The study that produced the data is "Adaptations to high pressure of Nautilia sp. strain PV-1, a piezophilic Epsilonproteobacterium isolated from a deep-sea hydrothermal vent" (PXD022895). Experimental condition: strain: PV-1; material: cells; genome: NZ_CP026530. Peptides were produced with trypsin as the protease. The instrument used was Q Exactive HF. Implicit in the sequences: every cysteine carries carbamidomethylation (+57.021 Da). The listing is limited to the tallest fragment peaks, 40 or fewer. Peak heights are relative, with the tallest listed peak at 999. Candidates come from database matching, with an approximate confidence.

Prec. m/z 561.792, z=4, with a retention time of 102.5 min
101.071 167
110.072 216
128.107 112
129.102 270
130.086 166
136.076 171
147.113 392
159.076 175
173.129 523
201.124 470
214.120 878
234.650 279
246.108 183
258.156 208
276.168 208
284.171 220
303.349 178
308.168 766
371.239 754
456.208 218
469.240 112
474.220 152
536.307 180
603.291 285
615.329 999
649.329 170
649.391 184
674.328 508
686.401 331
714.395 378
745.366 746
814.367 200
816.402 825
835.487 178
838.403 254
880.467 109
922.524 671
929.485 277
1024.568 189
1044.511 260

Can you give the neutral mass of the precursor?
Taking the proton mass 1.00728 off the m/z and then multiplying by 4 gives 2243.139 Da.

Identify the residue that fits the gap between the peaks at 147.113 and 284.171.
A difference of 137.058 is observed; it matches histidine (H), residue mass 137.059.

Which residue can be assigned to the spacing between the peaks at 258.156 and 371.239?
Gap: 113.083 | Match: leucine or isoleucine (L/I) | Residue mass: 113.084

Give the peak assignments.
101.071 immonium Q; 110.072 immonium H; 129.102 y1-H2O+; 130.086 y1-NH3+; 147.113 y1+; 159.076 internal-GT; 214.120 internal-AAA; 234.650 b4++; 246.108 internal-SGT; 258.156 b2+; 284.171 y2+; 308.168 b5++; 371.239 b3+; 603.291 y5+; 615.329 b5+; 649.329 b12-H2O++; 674.328 y6+; 686.401 a6+; 714.395 b6+; 745.366 y7+; 816.402 y8+; 929.485 b8+; 1044.511 y10+

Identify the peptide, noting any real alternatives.
1. TRIPM(+15.99)VQSGTIDIAAASMTHK - very high, 99%

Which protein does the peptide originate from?
Extracellular solute-binding protein, family 3 (NAMH_0588, B9L8P6, Nautilia profundicola), residues 80 to 100.

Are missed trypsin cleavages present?
1 altogether: after R2.